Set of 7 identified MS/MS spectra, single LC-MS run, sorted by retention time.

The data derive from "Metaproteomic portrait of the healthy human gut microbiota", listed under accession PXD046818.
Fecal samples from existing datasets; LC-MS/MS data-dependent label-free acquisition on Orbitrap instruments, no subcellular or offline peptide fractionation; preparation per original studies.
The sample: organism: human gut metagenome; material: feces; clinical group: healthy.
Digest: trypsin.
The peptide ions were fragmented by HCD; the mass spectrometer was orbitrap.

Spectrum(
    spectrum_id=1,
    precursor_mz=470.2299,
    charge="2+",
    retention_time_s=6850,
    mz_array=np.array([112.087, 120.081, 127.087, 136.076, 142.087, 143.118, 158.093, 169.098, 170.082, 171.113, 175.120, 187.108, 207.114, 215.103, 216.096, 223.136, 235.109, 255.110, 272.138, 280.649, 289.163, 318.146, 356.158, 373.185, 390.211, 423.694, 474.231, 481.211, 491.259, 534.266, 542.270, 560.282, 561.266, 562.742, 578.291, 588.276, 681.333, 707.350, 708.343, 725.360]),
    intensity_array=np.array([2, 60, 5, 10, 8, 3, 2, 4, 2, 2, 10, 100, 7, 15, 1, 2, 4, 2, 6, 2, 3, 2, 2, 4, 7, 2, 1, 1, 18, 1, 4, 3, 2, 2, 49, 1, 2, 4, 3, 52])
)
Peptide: DVFSTTNR (high, 99%)
Ions assigned:
112.087  imm. R-NH3
120.081  imm. F
158.093  y1-NH3
175.120  y1
187.108  a2
207.114  internal FS-CO
215.103  b2
235.109  internal FS
272.138  y2-NH3
289.163  y2
373.185  y3-NH3
390.211  y3
474.231  y4-NH3
491.259  y4
560.282  y5-H2O
561.266  y5-NH3
578.291  y5
707.350  y6-H2O
725.360  y6

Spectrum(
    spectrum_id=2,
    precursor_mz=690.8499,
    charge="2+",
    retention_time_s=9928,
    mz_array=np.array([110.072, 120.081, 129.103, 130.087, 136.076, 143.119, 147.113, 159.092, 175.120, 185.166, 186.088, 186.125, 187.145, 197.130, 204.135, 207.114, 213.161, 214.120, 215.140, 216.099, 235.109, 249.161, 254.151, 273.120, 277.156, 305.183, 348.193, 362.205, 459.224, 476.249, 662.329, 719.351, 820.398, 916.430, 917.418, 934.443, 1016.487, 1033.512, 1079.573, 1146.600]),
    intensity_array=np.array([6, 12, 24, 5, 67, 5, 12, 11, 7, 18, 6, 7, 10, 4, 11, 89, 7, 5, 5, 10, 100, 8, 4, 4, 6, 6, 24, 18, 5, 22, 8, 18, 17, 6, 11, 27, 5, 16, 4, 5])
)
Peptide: AYLVNTGWNGTGK (high, 99%)
Ions assigned:
129.103  y1-H2O
130.087  y1-NH3
136.076  imm. Y
147.113  y1
159.092  imm. W
185.166  internal LV-CO
186.125  y2-H2O
204.135  y2
207.114  a2
213.161  internal LV
214.120  internal VN
216.099  internal NT
235.109  b2
249.161  internal YL-CO
273.120  internal NTG
277.156  internal YL
305.183  y3
348.193  b3
362.205  y4
459.224  y5-NH3
476.249  y5
662.329  y6
719.351  y7
820.398  y8
916.430  y9-H2O
917.418  y9-NH3
934.443  y9
1016.487  y10-NH3
1033.512  y10
1146.600  y11

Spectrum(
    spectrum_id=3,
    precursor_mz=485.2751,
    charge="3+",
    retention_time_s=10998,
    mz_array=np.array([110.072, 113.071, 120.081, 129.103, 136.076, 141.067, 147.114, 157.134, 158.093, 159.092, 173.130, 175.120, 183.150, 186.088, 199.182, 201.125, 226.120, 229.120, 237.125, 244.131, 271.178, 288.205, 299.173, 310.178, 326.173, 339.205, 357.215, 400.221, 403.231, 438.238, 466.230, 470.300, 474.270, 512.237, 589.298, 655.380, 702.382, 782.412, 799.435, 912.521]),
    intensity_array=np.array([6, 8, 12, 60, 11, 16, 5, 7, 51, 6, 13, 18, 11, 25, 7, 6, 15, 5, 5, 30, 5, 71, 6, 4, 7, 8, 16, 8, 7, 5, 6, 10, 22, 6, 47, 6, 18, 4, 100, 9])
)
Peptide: NALDKIPLDADLR (high, 99%)
Ions assigned:
158.093  a2
175.120  y1
186.088  b2
201.125  internal LD-CO
229.120  internal LD
244.131  internal DK
271.178  a3
288.205  y2
299.173  b3
326.173  internal PLD
357.215  internal LDK
400.221  y7++
403.231  y3
470.300  internal LDKI
474.270  y4
512.237  internal PLDAD
589.298  y5
655.380  b6
702.382  y6
782.412  y7-NH3
799.435  y7
912.521  y8

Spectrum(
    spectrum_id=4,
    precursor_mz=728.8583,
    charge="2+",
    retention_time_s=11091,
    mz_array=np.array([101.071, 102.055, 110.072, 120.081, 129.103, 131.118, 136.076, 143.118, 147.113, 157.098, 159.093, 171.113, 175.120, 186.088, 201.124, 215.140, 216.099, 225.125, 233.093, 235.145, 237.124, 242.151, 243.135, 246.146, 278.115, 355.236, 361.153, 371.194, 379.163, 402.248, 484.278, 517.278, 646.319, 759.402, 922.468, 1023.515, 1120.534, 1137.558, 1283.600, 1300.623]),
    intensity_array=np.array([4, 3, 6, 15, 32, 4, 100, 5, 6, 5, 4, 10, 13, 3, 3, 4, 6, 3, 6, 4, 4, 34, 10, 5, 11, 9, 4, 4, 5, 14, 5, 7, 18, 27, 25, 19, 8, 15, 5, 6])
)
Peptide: GVYNTYIEDNLR (high, 99%)
Ions assigned:
102.055  imm. E
129.103  a2
136.076  imm. Y
157.098  b2
175.120  y1
215.140  internal IE-CO
216.099  internal NT
225.125  internal IE-H2O
243.135  internal IE
278.115  internal YN
361.153  internal YNT-H2O
379.163  internal YNT
402.248  y3
517.278  y4
646.319  y5
759.402  y6
922.468  y7
1023.515  y8
1120.534  y9-NH3
1137.558  y9
1283.600  y10-NH3
1300.623  y10

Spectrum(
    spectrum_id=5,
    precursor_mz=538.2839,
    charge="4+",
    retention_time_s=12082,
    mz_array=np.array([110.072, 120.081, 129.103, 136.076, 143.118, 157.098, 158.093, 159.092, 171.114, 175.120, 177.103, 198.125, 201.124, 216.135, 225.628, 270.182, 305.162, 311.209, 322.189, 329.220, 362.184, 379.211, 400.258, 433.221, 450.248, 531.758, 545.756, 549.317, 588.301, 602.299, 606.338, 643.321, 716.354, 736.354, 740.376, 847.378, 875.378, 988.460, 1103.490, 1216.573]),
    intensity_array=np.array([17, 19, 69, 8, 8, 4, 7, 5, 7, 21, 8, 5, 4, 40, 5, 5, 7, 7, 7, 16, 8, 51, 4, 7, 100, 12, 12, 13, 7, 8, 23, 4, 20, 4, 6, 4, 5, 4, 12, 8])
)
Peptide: SKIAEYM[Oxidation]NHLIDIGVAGFR (high, 99%)
Ions assigned:
110.072  imm. H
120.081  imm. F
129.103  internal GV-CO
136.076  imm. Y
143.118  internal IG-CO
157.098  internal GV
158.093  y1-NH3
171.114  internal IG
175.120  y1
198.125  b2-H2O
216.135  b2
225.628  y4++
270.182  internal IGV
305.162  y2-NH3
311.209  b3-H2O
322.189  y2
329.220  b3
362.184  y3-NH3
379.211  y3
400.258  b4
433.221  y4-NH3
450.248  y4
545.756  b9++
549.317  y5
602.299  b10++
606.338  y6
716.354  b12++

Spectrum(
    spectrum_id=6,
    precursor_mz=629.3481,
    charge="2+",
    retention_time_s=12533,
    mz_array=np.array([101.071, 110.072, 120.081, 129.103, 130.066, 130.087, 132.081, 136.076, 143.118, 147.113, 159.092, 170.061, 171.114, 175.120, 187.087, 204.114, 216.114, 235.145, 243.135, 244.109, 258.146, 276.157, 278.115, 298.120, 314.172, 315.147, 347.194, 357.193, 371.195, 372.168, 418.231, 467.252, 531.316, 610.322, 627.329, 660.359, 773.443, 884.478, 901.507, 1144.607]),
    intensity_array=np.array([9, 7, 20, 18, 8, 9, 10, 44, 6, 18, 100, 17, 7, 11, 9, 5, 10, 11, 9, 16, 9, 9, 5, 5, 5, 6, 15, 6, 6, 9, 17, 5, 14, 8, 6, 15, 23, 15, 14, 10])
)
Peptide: IGWQLELAAEK (high, 99%)
Ions assigned:
101.071  imm. Q
129.103  y1-H2O
130.087  y1-NH3
143.118  a2
147.113  y1
159.092  imm. W
171.114  b2
216.114  internal GW-CO
243.135  internal LE
244.109  internal GW
258.146  y2-H2O
276.157  y2
314.172  internal ELA
315.147  internal WQ
347.194  y3
357.193  b3
371.195  internal QLE
372.168  internal GWQ
418.231  y4
531.316  y5
660.359  y6
773.443  y7
884.478  y8-NH3
901.507  y8
1144.607  y10

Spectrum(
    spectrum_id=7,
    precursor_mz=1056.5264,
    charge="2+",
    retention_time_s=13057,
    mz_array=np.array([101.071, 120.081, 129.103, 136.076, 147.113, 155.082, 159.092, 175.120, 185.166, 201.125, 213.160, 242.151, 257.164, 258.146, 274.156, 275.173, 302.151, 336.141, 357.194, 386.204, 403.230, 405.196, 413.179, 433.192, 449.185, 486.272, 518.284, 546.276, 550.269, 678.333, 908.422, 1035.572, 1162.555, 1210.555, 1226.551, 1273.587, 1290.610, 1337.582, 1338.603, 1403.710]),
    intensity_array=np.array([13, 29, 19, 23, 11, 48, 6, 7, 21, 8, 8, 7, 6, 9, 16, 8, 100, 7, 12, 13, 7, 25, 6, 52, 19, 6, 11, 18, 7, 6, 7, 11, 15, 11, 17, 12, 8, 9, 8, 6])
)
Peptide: VIPGFMIQGGGFTEQM[Oxidation]QQK (fairly high, 90%)
Ions assigned:
101.071  imm. Q
120.081  imm. F
129.103  y1-H2O
147.113  y1
185.166  a2
213.160  b2
257.164  y2-H2O
258.146  y2-NH3
275.173  y2
302.151  internal PGF
336.141  internal GFM
386.204  y3-NH3
403.230  y3
433.192  internal PGFM
486.272  y4-CH4SO
546.276  internal PGFMI
550.269  y4
678.333  y5
908.422  y7
1162.555  y11-CH4SO
1226.551  y11
1290.610  y12-CH4SO
1337.582  y12-NH3